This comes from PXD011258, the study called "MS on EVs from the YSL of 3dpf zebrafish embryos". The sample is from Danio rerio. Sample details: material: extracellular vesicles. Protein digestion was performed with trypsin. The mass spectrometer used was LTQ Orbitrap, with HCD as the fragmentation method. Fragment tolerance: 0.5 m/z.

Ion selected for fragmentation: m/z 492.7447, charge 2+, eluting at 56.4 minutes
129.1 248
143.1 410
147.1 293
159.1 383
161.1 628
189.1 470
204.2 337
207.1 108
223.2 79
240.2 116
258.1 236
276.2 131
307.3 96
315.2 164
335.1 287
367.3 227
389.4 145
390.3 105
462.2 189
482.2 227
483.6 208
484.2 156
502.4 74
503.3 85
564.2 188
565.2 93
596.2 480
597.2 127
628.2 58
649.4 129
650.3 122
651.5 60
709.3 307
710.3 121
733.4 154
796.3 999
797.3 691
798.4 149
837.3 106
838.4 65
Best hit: STSLNFMGK
Conf.: firm
Next best: none close
Modified residues: none
Theoretical neutral mass: 983.4746 Da
Precursor mass error: +0.2 ppm
Intensity explained: 58%
Backbone bonds with an ion: 7 of 8
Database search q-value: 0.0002
Protein match: Apolipoprotein B-100 (apoba, A0A8N7T7N7)
Species: Danio rerio
Precursor neutral mass: 983.475 Da
What each peak is:
147.1 y1
204.2 y2
335.1 y3
482.2 y4
596.2 y5
709.3 y6
796.3 y7
189.1 b2
276.2 b3
503.3 b5
650.3 b6
129.1 y1-H2O
258.1 b3-H2O
161.1 a2
483.6 precursor-H2O 2+
597.2 y5 M+1
651.5 b6 M+1
710.3 y6 M+1